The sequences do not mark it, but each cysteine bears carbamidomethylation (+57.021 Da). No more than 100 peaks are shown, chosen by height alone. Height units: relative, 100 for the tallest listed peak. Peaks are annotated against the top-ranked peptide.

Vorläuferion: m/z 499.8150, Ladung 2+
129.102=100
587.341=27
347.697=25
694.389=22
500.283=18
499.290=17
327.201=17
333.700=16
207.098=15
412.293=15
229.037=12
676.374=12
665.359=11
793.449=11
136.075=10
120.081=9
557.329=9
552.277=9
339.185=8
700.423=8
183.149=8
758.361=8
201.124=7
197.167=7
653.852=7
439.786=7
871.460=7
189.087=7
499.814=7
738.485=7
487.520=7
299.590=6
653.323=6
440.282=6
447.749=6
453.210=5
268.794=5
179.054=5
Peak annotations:
* 587.34 = y5
* 700.42 = y6 +L
* 412.29 = b4
* 738.49 = b7 +PTK
* 499.81 = prec++
Peptide matches:
  KAVLPTKLE (0.90)
Mods: none | Chemical formula: C46H83N11O13 | Calculated mass: 997.6172 Da | Precursor mass error: -1.7 ppm | Intensity explained: 13% | Bond coverage: 3 of 8 | From protein: Protein piccolo (PCLO, Q9Y6V0) | Location: 1042-1050 | Precursor neutral mass: 997.615 Da | Order not fixed by the main ion series: K1-V3, P5-K7, L8-E9

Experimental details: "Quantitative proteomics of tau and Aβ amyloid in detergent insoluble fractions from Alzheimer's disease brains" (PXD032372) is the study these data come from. Organism(s): Homo sapiens. Protein digestion was performed with Lys-N. The measurements used Orbitrap Eclipse as the mass spectrometer and HCD for fragmentation.